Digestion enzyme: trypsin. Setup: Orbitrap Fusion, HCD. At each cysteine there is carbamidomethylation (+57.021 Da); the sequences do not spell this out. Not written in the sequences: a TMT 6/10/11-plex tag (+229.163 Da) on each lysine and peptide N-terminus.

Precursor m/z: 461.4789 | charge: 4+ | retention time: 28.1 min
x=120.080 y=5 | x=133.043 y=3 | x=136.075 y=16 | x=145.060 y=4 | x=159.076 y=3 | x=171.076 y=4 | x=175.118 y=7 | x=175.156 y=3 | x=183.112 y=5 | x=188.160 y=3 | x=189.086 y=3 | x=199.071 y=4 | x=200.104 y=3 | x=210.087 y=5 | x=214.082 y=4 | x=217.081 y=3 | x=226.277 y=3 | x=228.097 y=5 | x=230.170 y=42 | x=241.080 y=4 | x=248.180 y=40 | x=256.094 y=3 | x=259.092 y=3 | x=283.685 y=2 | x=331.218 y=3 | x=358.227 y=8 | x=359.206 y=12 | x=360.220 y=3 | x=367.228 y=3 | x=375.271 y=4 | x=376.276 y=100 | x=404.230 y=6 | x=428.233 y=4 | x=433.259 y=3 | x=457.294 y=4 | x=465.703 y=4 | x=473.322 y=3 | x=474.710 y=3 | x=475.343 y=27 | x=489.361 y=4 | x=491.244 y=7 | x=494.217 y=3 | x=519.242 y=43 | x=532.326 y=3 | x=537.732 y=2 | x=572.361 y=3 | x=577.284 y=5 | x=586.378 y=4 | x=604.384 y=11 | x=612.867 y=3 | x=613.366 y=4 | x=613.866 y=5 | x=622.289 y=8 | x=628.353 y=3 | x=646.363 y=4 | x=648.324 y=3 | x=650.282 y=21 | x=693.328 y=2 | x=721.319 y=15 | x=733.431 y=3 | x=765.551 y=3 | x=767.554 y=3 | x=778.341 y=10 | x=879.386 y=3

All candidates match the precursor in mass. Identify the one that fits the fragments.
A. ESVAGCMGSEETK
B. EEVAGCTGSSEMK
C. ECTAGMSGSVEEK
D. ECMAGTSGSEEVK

Best fit: D
Matched b and y ions by option: 2 for A, 2 for B, 5 for C and 9 for D.

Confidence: high
Matched peaks:
y1: 376.276
y2: 475.343
y3: 604.384
y4: 733.431
b2: 519.242
b3: 650.282
b4: 721.319
b5: 778.341
b6: 879.386
y3-H2O: 586.378
a1: 331.218
a2: 491.244
a3: 622.289
a4: 693.328
internal SG: 145.060
internal GT: 159.076
internal TS-H2O: 171.076
internal TS: 189.086
internal SE-H2O: 199.071
internal SE: 217.081
internal EE-H2O: 241.080
internal EE: 259.092
Imm-C(cam): 133.043
intact tag: 230.170